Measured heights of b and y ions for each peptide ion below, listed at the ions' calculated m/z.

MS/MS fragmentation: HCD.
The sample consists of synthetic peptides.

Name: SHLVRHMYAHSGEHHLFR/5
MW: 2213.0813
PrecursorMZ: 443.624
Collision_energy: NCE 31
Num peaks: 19
175.119 57 y1
225.098 75 b2
286.669 100 y4++
322.187 47 y2
338.182 20 b3
355.198 37 y5++
365.709 14 b6++
431.229 22 b7++
435.271 88 y3
448.230 22 y7++
491.746 65 y8++
512.761 17 b8++
548.279 30 b9++
560.276 22 y9++
572.330 41 y4
595.794 7 y10++
730.411 18 b6
753.357 23 b13++
982.485 6 y8

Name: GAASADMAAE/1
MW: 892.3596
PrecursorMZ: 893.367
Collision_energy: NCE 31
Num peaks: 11
129.066 15 b2
148.060 15 y1
200.103 39 b3
219.098 27 y2
287.135 38 b4
290.135 25 y3
358.172 35 b5
473.199 100 b6
604.240 89 b7
675.277 70 b8
746.314 24 b9

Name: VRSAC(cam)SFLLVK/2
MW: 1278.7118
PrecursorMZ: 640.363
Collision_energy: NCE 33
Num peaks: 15
147.113 55 y1
246.181 39 y2
256.177 3 b2
331.158 4 b6++
359.265 12 y3
404.692 13 b7++
461.234 8 b8++
472.349 3 y4
517.776 2 b9++
661.309 21 b6
808.377 75 b7
921.461 100 b8
1024.550 3 y9
1034.545 75 b9
1133.614 21 b10